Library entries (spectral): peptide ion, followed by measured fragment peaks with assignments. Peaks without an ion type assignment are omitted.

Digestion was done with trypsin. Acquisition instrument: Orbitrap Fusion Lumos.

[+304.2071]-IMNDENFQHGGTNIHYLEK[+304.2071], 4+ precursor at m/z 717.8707
```
(110.071,0.74) [Imm-H]
(305.214,0.45) [whole tag]
(418.299,0.35) [b1+]
(420.242,0.91) [y4-NH3++]
(451.320,1.00) [y1+]
(580.362,0.50) [y2+]
(663.379,0.30) [b3+]
(693.447,0.56) [y3+]
(778.414,0.27) [b4+]
(856.513,0.72) [y4+]
(881.911,0.67) [b13++]
(938.449,0.45) [b14++]
(1021.498,0.24) [b6+]
```
Estimated probability: 99%

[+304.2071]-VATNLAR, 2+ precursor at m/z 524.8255
```
(175.119,0.62) [y1+]
(229.130,0.11) [y2-NH3+]
(246.156,0.10) [y2+]
(287.134,0.10) [int. ATN]
(305.214,0.10) [whole tag]
(342.214,0.06) [y3-NH3+]
(359.240,0.07) [y3+]
(376.287,0.12) [a1+]
(400.219,0.11) [int. ATNL]
(404.283,0.38) [b1+]
(456.256,0.13) [y4-NH3+]
(473.282,0.08) [y4+]
(475.320,0.27) [b2+]
(515.822,0.07) [precursor-H2O++]
(558.358,0.08) [b3-H2O+]
(574.330,0.09) [y5+]
(576.366,0.18) [b3+]
(645.367,0.34) [y6+]
(672.402,0.08) [b4-H2O+]
(690.411,1.00) [b4+]
(775.500,0.06) [a5+]
(803.495,0.31) [b5+]
```
Estimated probability: 99%

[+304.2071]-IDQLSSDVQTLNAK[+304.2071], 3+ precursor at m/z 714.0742
```
(228.134,0.10) [int. VQ]
(272.088,0.14) [int. SSD-H2O]
(290.098,0.09) [int. SSD]
(305.214,0.17) [whole tag]
(311.171,0.08) [int. QLS-H2O]
(329.181,0.09) [int. QLS]
(418.298,0.25) [b1+]
(451.319,1.00) [y1+]
(522.356,0.54) [y2+]
(533.325,0.35) [b2+]
(619.373,0.14) [y3-NH3+]
(636.399,0.86) [y3+]
(661.383,0.68) [b3+]
(749.483,0.29) [y4+]
(774.466,0.35) [b4+]
(850.532,0.13) [y5+]
(861.502,0.16) [b5+]
(1063.557,0.54) [b7+]
(1162.627,0.13) [b8+]
```
Estimated probability: 99%

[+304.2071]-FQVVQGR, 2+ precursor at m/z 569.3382
```
(175.119,0.43) [y1+]
(215.114,0.13) [y2-NH3+]
(232.140,0.21) [y2+]
(305.215,0.27) [whole tag]
(343.171,0.16) [y3-NH3+]
(360.198,0.28) [y3+]
(424.287,0.14) [a1+]
(452.282,0.38) [b1+]
(459.266,0.26) [y4+]
(558.334,0.22) [y5+]
(580.340,1.00) [b2+]
(651.414,0.20) [a3+]
(679.407,0.95) [b3+]
(686.392,0.29) [y6+]
(778.477,0.61) [b4+]
```
Estimated probability: 99%

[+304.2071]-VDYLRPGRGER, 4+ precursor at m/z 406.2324
```
(136.076,0.26) [Imm-Y]
(175.119,0.21) [y1+]
(305.215,0.26) [whole tag]
(327.670,0.07) [y6-NH3++]
(336.183,0.34) [y6++]
(361.182,0.08) [y3+]
(368.540,1.00) [y9+++]
(376.289,0.04) [a1+]
(404.284,0.14) [b1+]
(462.262,0.50) [y8-NH3++]
(519.310,0.37) [b2+]
(543.794,0.42) [y9-NH3++]
(552.307,0.14) [y9++]
(601.307,0.53) [y10-NH3++]
(609.820,0.29) [y10++]
(654.330,0.17) [y6-NH3+]
(671.358,0.05) [y6+]
(682.374,0.06) [b3+]
```
Estimated probability: 99%

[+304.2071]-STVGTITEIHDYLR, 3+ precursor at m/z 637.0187
```
(305.213,0.33) [whole tag]
(352.180,0.54) [y5++]
(451.266,0.62) [y3+]
(493.294,0.47) [b2+]
(566.294,0.51) [y4+]
(592.362,0.33) [b3+]
(649.384,0.91) [b4+]
(703.351,1.00) [y5+]
(722.437,0.21) [a5+]
(732.420,0.46) [b5-H2O+]
(750.430,0.91) [b5+]
(816.432,0.36) [y6+]
(927.465,0.19) [y7-H2O+]
(945.478,0.38) [y7+]
(1046.522,0.67) [y8+]
```
Estimated probability: 99%